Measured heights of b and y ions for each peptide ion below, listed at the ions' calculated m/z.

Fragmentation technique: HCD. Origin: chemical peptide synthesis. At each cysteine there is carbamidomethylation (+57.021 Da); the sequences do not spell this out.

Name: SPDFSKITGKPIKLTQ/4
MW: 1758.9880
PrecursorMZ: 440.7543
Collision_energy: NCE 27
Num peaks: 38
147.08 52 y1
185.09 43 b2
248.12 18 y2
300.12 19 b3
331.66 3 b6²⁺
350.22 100 y6²⁺
354.53 3 b10³⁺
361.21 3 y3
366.90 9 y10³⁺
386.88 2 b11³⁺
388.20 2 b7²⁺
409.60 3 y11³⁺
414.27 2 y7²⁺
424.57 1 b12³⁺
438.61 6 y12³⁺
442.78 6 y8²⁺
447.19 14 b4
467.24 1 b9²⁺
487.63 18 y13³⁺
489.30 18 y4
493.31 45 y9²⁺
504.96 4 b14³⁺
525.98 56 y14³⁺
531.28 5 b10²⁺
534.22 7 b5
538.65 4 b15³⁺
549.85 20 y10²⁺
558.33 93 y15³⁺
602.39 10 y5
613.90 4 y11²⁺
657.41 13 y12²⁺
662.31 7 b6
699.44 53 y6
730.95 8 y13²⁺
775.40 1 b7
788.46 10 y14²⁺
884.56 2 y8
985.60 2 y9

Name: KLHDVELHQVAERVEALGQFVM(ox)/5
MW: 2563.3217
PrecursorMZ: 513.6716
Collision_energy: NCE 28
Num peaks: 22
166.05 100 y1
242.19 2 b2
265.12 17 y2
412.19 2 y3
486.77 4 b8²⁺
494.27 4 b4
550.80 7 b9²⁺
583.31 3 y10²⁺
595.32 4 b15³⁺
600.33 5 b10²⁺
619.00 19 b16³⁺
656.69 25 b17³⁺
675.70 36 b18³⁺
718.39 62 b19³⁺
722.38 2 b6
767.41 6 b20³⁺
892.48 4 b15²⁺
927.99 6 b16²⁺
972.53 1 b8
984.54 3 b17²⁺
1013.05 12 b18²⁺
1077.08 17 b19²⁺

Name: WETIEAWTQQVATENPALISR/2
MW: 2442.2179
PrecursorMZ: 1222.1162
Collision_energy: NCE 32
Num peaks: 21
175.12 29 y1
262.15 37 y2
316.13 28 b2
375.24 33 y3
417.18 32 b3
488.32 8 y4
656.41 58 y6
659.30 9 b5
730.34 17 b6
770.45 45 y7
899.49 24 y8
916.42 5 b7
1000.54 51 y9
1071.58 100 y10
1170.65 61 y11
1298.71 63 y12
1426.76 47 y13
1527.81 88 y14
1713.89 50 y15
1784.93 25 y16
1913.97 16 y17

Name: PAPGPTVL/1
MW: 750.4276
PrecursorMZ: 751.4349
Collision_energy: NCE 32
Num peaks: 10
169.10 5 b2
231.17 2 y2
266.15 1 b3
323.17 4 b4
429.27 17 y4
486.29 4 y5
521.27 1 b6
583.34 100 y6
620.34 3 b7
654.38 8 y7

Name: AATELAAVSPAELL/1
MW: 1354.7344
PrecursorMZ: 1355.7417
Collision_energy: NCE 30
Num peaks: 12
143.08 2 b2
244.13 6 b3
245.19 5 y2
373.17 20 b4
374.23 6 y3
486.26 47 b5
542.32 79 y5
557.29 82 b6
628.33 100 b7
629.35 45 y6
727.40 30 b8
814.43 17 b9

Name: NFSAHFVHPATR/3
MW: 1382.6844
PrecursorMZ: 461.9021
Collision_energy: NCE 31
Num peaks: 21
175.12 8 y1
222.63 39 y4²⁺
262.12 15 b2
276.17 5 y2
291.16 13 y5²⁺
340.70 2 y6²⁺
347.20 14 y3
349.15 3 b3
414.23 10 y7²⁺
444.26 100 y4
470.72 1 b8²⁺
482.76 56 y8²⁺
518.28 21 y9²⁺
561.79 62 y10²⁺
581.32 48 y5
635.33 11 y11²⁺
680.38 44 y6
704.32 5 b6
803.38 8 b7
827.45 57 y7
964.51 2 y8